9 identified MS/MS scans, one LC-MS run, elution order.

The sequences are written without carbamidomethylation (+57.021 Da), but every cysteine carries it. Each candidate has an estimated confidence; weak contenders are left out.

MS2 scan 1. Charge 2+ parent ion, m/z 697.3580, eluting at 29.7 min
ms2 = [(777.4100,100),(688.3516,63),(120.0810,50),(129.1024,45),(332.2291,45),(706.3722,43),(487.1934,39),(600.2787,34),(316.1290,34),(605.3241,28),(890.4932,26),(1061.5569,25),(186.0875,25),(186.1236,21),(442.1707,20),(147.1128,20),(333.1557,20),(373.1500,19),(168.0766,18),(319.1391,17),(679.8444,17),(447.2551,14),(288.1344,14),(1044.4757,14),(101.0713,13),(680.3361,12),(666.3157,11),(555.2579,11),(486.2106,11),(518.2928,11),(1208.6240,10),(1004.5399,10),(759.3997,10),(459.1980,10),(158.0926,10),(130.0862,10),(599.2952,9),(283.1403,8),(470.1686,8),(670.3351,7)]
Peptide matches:
1. QGFGNIATSADGKK	near certain
Chemical formula: C59H96N18O21; Calculated mass: 1392.6997 Da
Ions assigned:
- y1+ +K, 147.1128
- y3+ +GK, 332.2291
- y4+ +D, 447.2551
- y5+ +A, 518.2928
- y6+ +S, 605.3241
- y7+ +T, 706.3722
- y8+ +A, 777.4100
- y9+ +I, 890.4932
- y10+ +N, 1004.5399
- y11+ +G, 1061.5569
- y12+ +F, 1208.6240
- b2+ +QG, 186.0875
- b3+ +F, 333.1557
- y1-H2O+, 129.1024
- y1-NH3+, 130.0862
- y8-H2O+, 759.3997
- b2-H2O+, 168.0766
- b3-NH3+, 316.1290
- b4-NH3+, 373.1500
- b5-H2O+, 486.2106
- b5-NH3+, 487.1934
- b6-H2O+, 599.2952
- b6-NH3+, 600.2787
- b7-H2O+, 670.3351
- b11-H2O+, 1044.4757
- a1+, 101.0713
- a2+, 158.0926
- int(GK), 186.1236
- int(FGN), 319.1391
- imm. F, 120.0810

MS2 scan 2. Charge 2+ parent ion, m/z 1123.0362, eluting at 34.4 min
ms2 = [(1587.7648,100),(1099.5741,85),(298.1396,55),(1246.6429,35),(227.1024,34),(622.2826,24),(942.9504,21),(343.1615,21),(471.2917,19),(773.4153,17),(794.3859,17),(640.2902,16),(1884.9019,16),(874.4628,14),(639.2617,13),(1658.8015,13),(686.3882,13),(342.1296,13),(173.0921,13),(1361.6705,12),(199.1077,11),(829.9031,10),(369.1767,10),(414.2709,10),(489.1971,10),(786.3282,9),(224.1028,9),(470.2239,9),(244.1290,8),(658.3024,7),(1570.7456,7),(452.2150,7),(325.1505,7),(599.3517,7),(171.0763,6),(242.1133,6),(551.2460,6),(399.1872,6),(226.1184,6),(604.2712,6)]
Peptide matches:
1. ATSTPEAPEDFPQTSSQGPAVK	near certain
Chemical formula: C96H149N25O37; Calculated mass: 2244.0546 Da
Ions assigned:
- y4+, 414.2709
- y5+ +G, 471.2917
- y6+ +Q, 599.3517
- y7+ +S, 686.3882
- y8+ +S, 773.4153
- y9+ +T, 874.4628
- y11+ +PQ, 1099.5741
- y12+ +F, 1246.6429
- y13+ +D, 1361.6705
- y15+ +PE, 1587.7648
- y15++, 794.3859
- y16+ +A, 1658.8015
- y16++, 829.9031
- y18+ +PE, 1884.9019
- y18++, 942.9504
- b2+ +AT, 173.0921
- b7+, 658.3024
- y15-NH3+, 1570.7456
- b3-H2O+, 242.1133
- b4-H2O+, 343.1615
- b7-H2O+, 640.2902
- int(TP), 199.1077
- int(PQ), 226.1184
- int(PE), 227.1024
- int(PEA), 298.1396
- int(PED), 342.1296
- int(TPEA), 399.1872
- int(PEDF), 489.1971
- int(PEAPED), 639.2617

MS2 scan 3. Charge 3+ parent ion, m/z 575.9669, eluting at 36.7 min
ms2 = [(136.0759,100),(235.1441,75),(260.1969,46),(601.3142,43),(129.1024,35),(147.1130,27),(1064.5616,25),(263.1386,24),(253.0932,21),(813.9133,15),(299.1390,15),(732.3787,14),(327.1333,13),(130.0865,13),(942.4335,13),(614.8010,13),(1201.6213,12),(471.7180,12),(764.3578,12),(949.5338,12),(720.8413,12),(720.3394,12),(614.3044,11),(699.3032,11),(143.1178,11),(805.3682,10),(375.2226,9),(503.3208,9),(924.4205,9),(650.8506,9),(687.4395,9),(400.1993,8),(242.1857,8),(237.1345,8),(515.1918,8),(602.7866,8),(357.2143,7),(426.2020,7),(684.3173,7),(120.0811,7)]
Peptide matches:
1. VYYVHDFDALKDIK	near certain
Chemical formula: C82H120N18O23; Calculated mass: 1724.8774 Da
Ions assigned:
- y1+ +K, 147.1130
- y2+ +I, 260.1969
- y3+ +D, 375.2226
- y4+ +K, 503.3208
- y6+ +AL, 687.4395
- y8+ +FD, 949.5338
- y9+ +D, 1064.5616
- y10+ +H, 1201.6213
- y10++, 601.3142
- y11++ +V, 650.8506
- y12++ +Y, 732.3787
- y13++ +Y, 813.9133
- b2+ +VY, 263.1386
- b3+ +Y, 426.2020
- b7+, 924.4205
- y1-H2O+, 129.1024
- y1-NH3+, 130.0865
- y2-H2O+, 242.1857
- y3-H2O+, 357.2143
- a2+, 235.1441
- int(VH), 237.1345
- int(HD), 253.0932
- int(YY-CO), 299.1390
- int(YY), 327.1333
- int(YVH), 400.1993
- int(HDFD), 515.1918
- imm. F, 120.0811
- imm. Y, 136.0759

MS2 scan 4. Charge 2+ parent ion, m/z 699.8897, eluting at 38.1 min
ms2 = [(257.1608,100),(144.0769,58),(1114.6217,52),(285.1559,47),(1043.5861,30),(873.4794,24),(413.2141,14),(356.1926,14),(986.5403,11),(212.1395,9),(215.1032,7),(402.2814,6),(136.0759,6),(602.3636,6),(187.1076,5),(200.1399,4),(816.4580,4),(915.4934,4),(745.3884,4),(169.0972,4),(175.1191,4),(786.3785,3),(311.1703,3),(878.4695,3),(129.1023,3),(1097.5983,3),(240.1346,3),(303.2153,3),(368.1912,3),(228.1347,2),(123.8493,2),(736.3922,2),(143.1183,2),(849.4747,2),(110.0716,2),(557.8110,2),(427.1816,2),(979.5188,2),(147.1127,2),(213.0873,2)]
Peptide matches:
1. LGGGALGDVGKALDR	very likely
Chemical formula: C59H103N19O20; Calculated mass: 1397.7627 Da; Protein: Ubiquitin-ribosomal protein eS31 fusion protein (RPS27A, A0A4X1W6H9)
Ions assigned:
- y1+ +R, 175.1191
- y5+, 602.3636
- y8+ +DVG, 873.4794
- y10+ +LG, 1043.5861
- y11+ +A, 1114.6217
- y11++, 557.8110
- b3+ +LGG, 228.1347
- b4+ +G, 285.1559
- b5+ +A, 356.1926
- y11-NH3+, 1097.5983
- b12-NH3+, 979.5188
- a2+, 143.1183
- a3+, 200.1399
- a4+, 257.1608
- int(DV-CO), 187.1076
- int(DV), 215.1032

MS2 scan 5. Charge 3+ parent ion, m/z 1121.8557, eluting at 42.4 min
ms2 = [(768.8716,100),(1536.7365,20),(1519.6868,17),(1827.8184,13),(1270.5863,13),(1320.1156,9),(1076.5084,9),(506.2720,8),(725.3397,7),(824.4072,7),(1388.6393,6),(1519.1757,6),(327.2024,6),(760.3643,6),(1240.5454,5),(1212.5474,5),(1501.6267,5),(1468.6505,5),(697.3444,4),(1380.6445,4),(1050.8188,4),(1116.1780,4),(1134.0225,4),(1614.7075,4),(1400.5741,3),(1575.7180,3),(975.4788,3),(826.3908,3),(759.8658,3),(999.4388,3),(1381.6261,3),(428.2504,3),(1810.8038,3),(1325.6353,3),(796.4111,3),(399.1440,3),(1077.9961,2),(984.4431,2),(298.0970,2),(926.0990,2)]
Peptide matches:
1. NVLTCHVCLDICNIDPSCSLGSWRPSFR	very likely
Chemical formula: C142H223N43O44S4; Calculated mass: 3362.5417 Da
Ions assigned:
- y4+, 506.2720
- y13+, 1536.7365
- y13++, 768.8716
- y14++ +D, 826.3908
- y18++, 1076.5084
- y19++ +D, 1134.0225
- y21++ +CL, 1270.5863
- y22++ +V, 1320.1156
- y23++ +H, 1388.6393
- y24++ +C, 1468.6505
- y25++ +T, 1519.1757
- y26++ +L, 1575.7180
- y26+++, 1050.8188
- b3+ +NVL, 327.2024
- b4+ +T, 428.2504
- b6+ +CH, 725.3397
- b7+ +V, 824.4072
- b8+ +C, 984.4431
- b10+ +LD, 1212.5474
- b11+ +I, 1325.6353
- b15+, 1827.8184
- y8-NH3+, 975.4788
- y13-H2O++, 759.8658
- y13-NH3++, 760.3643
- b15-NH3+, 1810.8038
- a6+, 697.3444
- a7+, 796.4111
- parent-NH3+++, 1116.1780
- int(CH), 298.0970
- int(TCH), 399.1440
- y25++ isotope, 1519.6868

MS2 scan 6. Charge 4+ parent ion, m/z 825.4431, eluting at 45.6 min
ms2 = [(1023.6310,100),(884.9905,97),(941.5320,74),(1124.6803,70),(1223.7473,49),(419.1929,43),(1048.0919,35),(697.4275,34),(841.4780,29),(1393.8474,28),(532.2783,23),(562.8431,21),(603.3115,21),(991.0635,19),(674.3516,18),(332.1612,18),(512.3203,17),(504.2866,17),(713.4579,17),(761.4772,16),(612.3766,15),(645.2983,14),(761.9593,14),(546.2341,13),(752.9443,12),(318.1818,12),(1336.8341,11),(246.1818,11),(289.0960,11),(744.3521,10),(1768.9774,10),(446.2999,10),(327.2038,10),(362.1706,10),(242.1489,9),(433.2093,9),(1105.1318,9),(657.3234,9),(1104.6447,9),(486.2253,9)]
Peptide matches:
1. DVFGLAASSDQLNVISCQGLVTPGRPGISLVK	near certain
Chemical formula: C144H240N40O46S; Calculated mass: 3297.7391 Da
Ions assigned:
- y2+ +VK, 246.1818
- y4+ +SL, 446.2999
- y7+ +PGI, 713.4579
- y10+ +PGR, 1023.6310
- y10++, 512.3203
- y11+ +T, 1124.6803
- y11++, 562.8431
- y12+ +V, 1223.7473
- y12++, 612.3766
- y13+ +L, 1336.8341
- y14+ +G, 1393.8474
- y14++, 697.4275
- y16++ +CQ, 841.4780
- y17+ +S, 1768.9774
- y17++, 884.9905
- y18++ +I, 941.5320
- y19++ +V, 991.0635
- y20++ +N, 1048.0919
- b3+ +DVF, 362.1706
- b4+ +G, 419.1929
- b5+ +L, 532.2783
- b6+ +A, 603.3115
- b7+ +A, 674.3516
- y15-NH3++, 752.9443
- int(QL), 242.1489
- int(CQ), 289.0960
- int(FGL), 318.1818
- int(LNV), 327.2038

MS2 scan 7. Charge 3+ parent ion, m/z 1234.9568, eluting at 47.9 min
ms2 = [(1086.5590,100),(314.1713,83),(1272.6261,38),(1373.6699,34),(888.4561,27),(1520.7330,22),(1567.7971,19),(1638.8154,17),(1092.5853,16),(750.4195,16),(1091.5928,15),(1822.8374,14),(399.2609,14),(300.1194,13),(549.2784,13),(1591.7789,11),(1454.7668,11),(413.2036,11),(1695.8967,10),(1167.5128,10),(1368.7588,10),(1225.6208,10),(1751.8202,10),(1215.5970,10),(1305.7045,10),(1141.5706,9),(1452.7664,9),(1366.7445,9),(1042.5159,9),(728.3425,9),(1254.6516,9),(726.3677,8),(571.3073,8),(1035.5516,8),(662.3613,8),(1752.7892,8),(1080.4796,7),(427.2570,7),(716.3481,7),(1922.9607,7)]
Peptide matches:
1. IEALPSDISIDEGKVLTVACAFTGEPTPEITWSR	very likely
Chemical formula: C164H260N40O55S; Calculated mass: 3701.8498 Da
Ions assigned:
- y4+, 549.2784
- y5+ +I, 662.3613
- y7+ +PE, 888.4561
- y9+ +PT, 1086.5590
- y10+ +E, 1215.5970
- y11+ +G, 1272.6261
- y12+ +T, 1373.6699
- y13+ +F, 1520.7330
- y14+ +A, 1591.7789
- y15+ +C, 1751.8202
- y16+ +A, 1822.8374
- y30++, 1638.8154
- b3+ +IEA, 314.1713
- b4+ +L, 427.2570
- b7+ +PSD, 726.3677
- a4+, 399.2609
- int(PSD), 300.1194
- int(LPSD), 413.2036

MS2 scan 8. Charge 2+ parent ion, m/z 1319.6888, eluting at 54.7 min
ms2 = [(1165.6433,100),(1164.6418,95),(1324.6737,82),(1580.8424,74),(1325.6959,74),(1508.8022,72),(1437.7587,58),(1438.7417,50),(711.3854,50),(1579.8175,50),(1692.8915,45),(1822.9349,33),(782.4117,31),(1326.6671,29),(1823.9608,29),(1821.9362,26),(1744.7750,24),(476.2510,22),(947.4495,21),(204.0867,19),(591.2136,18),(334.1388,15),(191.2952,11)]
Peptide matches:
1. FGEGLLEAELAALCPATLAPYYLR	very likely
Chemical formula: C122H188N28O35S; Calculated mass: 2637.3513 Da; Protein: Heat shock protein beta-6 (HSPB6, A0A4X1TIY7)
Ions assigned:
- y5+, 711.3854
- y6+ +A, 782.4117
- y10+, 1164.6418
- y11+ +C, 1324.6737
- y12+ +L, 1437.7587
- y13+ +A, 1508.8022
- y14+ +A, 1579.8175
- y15+ +L, 1692.8915
- y16+ +E, 1821.9362
- b3+ +FGE, 334.1388
- y10+ isotope, 1165.6433
- y16+ isotope, 1822.9349

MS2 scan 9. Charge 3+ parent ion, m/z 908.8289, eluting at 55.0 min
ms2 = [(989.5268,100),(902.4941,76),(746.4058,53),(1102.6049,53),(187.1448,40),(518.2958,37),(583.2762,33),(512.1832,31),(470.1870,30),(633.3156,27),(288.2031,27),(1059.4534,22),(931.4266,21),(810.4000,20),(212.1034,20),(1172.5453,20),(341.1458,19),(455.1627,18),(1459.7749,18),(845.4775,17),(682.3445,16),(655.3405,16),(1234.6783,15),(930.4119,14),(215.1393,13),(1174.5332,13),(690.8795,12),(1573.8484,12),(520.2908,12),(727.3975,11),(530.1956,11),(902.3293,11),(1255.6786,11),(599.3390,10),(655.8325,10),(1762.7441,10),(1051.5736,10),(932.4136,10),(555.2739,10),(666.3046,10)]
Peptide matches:
1. TLPNEEIVQKIEEVLSGVLDTELR	very likely
Chemical formula: C119H202N30O42; Calculated mass: 2723.4593 Da; Protein: SON DNA binding protein (SON, A0A0B8RZ40)
Ions assigned:
- y2+ +LR, 288.2031
- y4+ +TE, 518.2958
- y5+ +D, 633.3156
- y6+ +L, 746.4058
- y7+ +V, 845.4775
- y8+ +G, 902.4941
- y9+ +S, 989.5268
- y10+ +L, 1102.6049
- y13+ +EEV, 1459.7749
- y22++, 1255.6786
- b2+ +TL, 215.1393
- b5+ +PNE, 555.2739
- b6-H2O+, 666.3046
- a2+, 187.1448
- int(PN), 212.1034
- int(PNE), 341.1458
- int(PNEE), 470.1870
- int(PNEEI), 583.2762
- int(PNEEIV), 682.3445

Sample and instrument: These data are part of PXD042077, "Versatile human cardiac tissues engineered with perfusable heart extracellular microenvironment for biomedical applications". organism=Sus scrofa domesticus. Porcine hearts decellularized and processed to ECM hydrogel; bottom-up proteomics digestion; LC-MS/MS on Q Exactive HF. Recorded for this sample: material: decellularized heart extracellular matrix hydrogel. Digestion of the proteins employed trypsin. Note that the data were acquired on Q Exactive HF with HCD fragmentation.